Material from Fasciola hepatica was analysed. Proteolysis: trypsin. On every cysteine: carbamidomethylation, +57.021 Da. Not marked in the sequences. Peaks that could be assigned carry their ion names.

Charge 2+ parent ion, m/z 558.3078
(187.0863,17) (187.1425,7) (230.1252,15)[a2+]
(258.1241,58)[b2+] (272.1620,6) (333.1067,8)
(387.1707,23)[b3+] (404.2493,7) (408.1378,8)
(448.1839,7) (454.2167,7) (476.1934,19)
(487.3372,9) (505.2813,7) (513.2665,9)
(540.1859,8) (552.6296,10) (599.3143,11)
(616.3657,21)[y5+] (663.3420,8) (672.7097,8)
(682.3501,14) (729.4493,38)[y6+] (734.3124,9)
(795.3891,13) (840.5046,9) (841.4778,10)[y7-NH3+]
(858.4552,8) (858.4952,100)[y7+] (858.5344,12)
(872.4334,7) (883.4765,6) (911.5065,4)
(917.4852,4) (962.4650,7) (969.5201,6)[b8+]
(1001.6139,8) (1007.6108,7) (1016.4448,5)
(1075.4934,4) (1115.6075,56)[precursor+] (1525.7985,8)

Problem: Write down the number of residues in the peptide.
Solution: The peptide is 9 residues long.

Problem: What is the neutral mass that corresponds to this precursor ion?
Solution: Computed: 1114.601 Da. Method: (m/z − 1.00728) × 2.

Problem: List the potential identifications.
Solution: AWELEQVIK
Certainty: 98%
Close rivals: nothing close

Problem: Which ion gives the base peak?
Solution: m/z 858.4952: y7+, the last 7 residues (ELEQVIK), charge 1+.

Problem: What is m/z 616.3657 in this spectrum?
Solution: m/z 616.3657 is due to y5+, that is, the last 5 residues (EQVIK), charge 1+.

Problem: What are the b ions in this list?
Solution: b2, b3 and b8.